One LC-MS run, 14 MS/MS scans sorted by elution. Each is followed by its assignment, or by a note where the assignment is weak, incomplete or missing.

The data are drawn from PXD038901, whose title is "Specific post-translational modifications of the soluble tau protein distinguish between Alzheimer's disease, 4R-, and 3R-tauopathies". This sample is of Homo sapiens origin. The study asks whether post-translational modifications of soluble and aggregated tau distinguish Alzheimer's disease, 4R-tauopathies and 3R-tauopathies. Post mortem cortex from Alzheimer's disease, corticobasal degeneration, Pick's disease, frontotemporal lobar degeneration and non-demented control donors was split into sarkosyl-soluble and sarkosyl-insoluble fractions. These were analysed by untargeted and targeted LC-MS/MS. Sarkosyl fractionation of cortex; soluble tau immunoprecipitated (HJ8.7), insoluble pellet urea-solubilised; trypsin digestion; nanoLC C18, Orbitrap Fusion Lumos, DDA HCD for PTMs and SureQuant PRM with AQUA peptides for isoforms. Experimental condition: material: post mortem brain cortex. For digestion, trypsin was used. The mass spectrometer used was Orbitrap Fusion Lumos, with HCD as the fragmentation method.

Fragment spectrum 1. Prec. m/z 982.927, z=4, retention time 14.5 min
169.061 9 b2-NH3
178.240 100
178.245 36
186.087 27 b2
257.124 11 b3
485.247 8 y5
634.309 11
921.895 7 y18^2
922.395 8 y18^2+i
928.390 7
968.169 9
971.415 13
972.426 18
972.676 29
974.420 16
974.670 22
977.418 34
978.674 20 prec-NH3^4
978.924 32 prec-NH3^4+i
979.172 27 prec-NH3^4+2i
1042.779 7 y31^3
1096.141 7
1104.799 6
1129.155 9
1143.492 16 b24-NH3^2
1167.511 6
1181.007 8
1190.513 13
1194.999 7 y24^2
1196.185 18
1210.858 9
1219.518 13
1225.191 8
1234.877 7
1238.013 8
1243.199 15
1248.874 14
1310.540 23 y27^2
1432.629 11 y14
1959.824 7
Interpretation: GQASSAVSDRGHRGSSGSQ[Deamidated]ASDSEGHSENSDTQSVSGHGK (prob. 15%) or GQASSAVSDR[Deamidated]GHRGSSGSQASDSEGHSENSDTQSVSGHGK (prob. 5%) or GQASSAVSDRGHR[Deamidated]GSSGSQASDSEGHSENSDTQSVSGHGK (prob. 5%)

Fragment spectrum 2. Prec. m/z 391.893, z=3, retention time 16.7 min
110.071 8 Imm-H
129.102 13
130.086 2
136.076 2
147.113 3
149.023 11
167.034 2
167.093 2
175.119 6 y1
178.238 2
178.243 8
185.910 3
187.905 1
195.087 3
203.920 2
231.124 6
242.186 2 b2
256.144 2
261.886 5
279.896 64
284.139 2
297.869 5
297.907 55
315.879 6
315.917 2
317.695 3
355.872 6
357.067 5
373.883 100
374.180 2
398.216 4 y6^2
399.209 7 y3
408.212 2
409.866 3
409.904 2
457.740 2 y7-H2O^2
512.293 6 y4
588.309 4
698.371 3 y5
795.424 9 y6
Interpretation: LKHPWISHR (prob. 90%)
Modifications: none
Cleavage: one end was not made by the enzyme

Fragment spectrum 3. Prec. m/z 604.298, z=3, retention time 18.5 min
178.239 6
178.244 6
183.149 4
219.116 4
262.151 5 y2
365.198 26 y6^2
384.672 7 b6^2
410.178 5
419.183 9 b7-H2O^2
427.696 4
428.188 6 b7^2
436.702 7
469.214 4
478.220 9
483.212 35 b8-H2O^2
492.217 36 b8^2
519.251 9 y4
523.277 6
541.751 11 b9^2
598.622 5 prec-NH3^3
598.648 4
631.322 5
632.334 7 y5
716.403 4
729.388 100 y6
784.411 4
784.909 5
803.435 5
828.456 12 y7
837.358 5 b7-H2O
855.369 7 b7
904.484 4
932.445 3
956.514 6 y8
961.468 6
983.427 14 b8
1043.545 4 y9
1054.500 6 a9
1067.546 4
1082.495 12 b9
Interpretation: [Carbamyl]-SRHENTSQVPLQESR (prob. 60%)

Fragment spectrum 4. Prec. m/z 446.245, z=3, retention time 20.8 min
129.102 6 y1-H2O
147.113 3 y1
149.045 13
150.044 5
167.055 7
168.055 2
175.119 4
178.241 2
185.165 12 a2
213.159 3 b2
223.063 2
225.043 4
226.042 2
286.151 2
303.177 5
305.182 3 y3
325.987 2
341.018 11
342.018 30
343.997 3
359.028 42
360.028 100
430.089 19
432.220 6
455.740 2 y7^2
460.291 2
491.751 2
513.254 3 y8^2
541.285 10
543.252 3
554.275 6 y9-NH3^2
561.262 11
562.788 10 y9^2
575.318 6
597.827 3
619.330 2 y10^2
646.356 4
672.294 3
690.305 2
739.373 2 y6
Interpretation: VIVDK[Carbamyl]YRDGTK (prob. 35%) or [Carbamyl]-VIVDKYRDGTK (prob. 5%)

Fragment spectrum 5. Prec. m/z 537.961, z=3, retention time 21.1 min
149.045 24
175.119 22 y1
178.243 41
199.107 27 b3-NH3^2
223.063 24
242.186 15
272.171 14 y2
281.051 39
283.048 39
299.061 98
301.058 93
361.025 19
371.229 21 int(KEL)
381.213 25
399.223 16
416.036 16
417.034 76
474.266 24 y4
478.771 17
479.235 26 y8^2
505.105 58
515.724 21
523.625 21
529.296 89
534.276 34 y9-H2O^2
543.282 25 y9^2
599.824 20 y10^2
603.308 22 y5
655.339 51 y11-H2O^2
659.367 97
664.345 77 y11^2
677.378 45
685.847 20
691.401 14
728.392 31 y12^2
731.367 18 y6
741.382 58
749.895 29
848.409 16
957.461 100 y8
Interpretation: [Carbamyl]-IKELKPEQETTPR (prob. 50%) or IK[Carbamyl]ELKPEQETTPR (prob. 10%)

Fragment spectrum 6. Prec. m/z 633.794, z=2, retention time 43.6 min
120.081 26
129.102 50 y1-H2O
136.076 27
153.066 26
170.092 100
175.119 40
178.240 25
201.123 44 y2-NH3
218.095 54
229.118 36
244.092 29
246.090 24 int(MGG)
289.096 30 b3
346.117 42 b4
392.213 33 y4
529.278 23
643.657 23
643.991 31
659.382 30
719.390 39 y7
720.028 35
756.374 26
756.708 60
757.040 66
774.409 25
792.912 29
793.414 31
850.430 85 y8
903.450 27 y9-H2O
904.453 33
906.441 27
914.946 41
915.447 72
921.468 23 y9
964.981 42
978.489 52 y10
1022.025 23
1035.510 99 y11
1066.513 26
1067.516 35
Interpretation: [Carbamyl]-GMGGAMDLVSSAK (prob. 90%)
Modifications: carbamylation on the N-terminus

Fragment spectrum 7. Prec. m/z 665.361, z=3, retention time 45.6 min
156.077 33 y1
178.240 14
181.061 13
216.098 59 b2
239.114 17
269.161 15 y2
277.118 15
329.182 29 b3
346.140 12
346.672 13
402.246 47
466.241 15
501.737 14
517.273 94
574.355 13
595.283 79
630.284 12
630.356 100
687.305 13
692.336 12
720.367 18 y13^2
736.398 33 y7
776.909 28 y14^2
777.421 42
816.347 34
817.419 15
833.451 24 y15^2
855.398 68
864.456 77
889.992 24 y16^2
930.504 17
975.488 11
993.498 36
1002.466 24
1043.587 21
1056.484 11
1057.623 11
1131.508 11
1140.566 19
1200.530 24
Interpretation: SQLLILDRGFDPSSPVLH (prob. 90%)
Modifications: none
Cleavage: one end was not made by the enzyme

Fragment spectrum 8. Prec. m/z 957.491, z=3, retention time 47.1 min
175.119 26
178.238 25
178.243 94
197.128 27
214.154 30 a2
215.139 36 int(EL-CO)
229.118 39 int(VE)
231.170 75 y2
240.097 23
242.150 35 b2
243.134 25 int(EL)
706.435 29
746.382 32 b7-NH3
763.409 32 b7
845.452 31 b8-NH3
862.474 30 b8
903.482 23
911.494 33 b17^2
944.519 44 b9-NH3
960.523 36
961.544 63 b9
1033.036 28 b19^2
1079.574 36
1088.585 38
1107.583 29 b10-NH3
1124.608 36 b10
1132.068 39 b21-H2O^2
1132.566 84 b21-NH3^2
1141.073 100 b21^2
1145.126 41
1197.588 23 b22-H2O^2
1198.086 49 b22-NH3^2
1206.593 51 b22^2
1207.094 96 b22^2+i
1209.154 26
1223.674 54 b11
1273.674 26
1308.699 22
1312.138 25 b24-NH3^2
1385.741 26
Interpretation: QIGVEHVVVYVNKADAVQDSEMVELV (prob. 90%)
Modifications: none
Cleavage: one end was not made by the enzyme

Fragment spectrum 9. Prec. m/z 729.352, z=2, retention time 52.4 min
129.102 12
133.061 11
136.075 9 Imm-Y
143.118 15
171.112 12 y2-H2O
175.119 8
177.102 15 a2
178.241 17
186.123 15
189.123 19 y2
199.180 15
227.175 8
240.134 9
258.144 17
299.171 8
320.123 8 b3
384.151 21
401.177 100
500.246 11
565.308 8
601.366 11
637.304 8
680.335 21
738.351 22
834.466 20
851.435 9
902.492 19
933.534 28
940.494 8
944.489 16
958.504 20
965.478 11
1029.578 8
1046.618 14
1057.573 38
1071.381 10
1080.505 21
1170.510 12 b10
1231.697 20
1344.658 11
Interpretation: GFDEYMKELGVGI (prob. 65%)

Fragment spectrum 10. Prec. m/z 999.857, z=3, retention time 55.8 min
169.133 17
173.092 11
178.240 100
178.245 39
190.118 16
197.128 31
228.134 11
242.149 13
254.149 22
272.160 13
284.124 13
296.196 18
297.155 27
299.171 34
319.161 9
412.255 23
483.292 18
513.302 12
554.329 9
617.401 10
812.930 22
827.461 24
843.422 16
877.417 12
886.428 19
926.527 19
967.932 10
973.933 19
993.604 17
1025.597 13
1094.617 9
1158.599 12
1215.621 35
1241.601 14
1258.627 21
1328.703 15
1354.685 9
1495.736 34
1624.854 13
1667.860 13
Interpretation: unidentified

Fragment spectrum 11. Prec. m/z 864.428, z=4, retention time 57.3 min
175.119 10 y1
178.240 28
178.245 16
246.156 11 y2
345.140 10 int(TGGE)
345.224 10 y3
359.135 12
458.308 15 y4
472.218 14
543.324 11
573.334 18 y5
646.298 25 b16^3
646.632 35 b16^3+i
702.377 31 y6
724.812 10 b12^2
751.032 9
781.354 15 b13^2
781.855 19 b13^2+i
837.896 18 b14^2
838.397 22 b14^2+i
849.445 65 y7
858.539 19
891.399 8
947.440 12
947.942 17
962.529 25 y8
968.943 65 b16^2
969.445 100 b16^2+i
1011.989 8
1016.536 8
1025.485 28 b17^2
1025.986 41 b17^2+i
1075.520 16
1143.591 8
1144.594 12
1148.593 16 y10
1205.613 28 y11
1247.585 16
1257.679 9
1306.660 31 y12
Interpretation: [Carbamyl]-LHDSISEEGHHYLIFDLVTGGELFEDIVAR (prob. 60%)

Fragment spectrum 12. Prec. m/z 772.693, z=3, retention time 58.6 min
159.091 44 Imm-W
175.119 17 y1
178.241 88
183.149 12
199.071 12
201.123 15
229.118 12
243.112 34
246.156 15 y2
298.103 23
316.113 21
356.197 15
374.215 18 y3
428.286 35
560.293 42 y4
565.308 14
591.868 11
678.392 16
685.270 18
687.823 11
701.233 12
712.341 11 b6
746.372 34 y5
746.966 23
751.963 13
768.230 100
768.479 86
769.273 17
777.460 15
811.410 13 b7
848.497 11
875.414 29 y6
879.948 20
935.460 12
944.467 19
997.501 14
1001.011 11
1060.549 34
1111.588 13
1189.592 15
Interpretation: [Carbamyl]-FGDVLHVIDASDEEWWQAR (prob. 30%)

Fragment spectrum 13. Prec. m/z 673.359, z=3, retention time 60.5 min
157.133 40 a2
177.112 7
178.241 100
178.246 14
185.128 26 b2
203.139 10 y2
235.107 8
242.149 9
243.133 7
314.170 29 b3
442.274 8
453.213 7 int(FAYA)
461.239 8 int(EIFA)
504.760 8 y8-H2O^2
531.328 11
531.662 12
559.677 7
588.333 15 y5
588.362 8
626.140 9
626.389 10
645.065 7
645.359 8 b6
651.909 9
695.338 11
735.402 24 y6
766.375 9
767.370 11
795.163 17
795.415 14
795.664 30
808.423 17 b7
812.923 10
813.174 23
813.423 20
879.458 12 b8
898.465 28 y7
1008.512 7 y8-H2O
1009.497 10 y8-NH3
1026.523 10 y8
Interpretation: ALEIFAYALQYFKEQAL (prob. 99%)
Modifications: none
Cleavage: one end was not made by the enzyme

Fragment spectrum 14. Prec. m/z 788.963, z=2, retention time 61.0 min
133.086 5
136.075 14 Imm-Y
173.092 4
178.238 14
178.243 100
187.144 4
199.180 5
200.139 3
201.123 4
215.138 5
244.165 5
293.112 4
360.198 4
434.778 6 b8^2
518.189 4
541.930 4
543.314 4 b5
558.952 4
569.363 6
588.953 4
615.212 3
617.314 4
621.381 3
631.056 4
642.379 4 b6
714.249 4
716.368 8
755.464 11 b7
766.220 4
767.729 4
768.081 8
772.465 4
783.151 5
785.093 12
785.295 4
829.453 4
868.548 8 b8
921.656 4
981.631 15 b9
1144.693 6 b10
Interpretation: SVKDLVILLYETAL (prob. 90%)
Modifications: none
Cleavage: one end was not made by the enzyme